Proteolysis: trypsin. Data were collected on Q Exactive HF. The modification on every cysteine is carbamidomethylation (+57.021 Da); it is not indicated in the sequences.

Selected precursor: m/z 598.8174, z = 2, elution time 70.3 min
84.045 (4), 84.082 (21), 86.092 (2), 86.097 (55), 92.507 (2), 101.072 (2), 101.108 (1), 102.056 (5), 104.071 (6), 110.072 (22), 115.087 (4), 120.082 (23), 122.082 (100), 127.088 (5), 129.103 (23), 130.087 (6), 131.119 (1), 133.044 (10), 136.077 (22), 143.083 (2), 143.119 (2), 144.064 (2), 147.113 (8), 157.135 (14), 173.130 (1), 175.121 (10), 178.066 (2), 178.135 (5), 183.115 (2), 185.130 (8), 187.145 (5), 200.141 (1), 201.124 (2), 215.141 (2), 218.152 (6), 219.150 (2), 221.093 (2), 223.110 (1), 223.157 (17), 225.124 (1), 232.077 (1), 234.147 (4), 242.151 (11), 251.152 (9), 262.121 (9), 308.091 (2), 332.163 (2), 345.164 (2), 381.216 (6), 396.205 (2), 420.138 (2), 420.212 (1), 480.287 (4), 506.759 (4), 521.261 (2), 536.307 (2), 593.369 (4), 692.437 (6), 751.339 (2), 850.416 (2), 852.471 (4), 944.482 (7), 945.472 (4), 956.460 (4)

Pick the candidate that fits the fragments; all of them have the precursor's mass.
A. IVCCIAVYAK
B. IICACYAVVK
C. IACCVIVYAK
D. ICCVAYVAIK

The answer is C, IACCVIVYAK. b and y ions matched to peaks: 4 for A, 1 for B, 10 for C and 2 for D.

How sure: secure, 99%
Interpreted peaks: 84.082 imm K-17, 86.097 imm L/I, 101.108 imm K, 129.103 y1-18, 130.087 y1-17, 133.044 imm C(cam), 136.077 imm Y, 147.113 y1, 157.135 a2, 185.130 b2, 200.141 y2-18, 201.124 y2-17, 218.152 y2, 345.164 b3, 381.216 y3, 420.138 internal CCV, 480.287 y4, 506.759 y8^2, 593.369 y5, 692.437 y6, 852.471 y7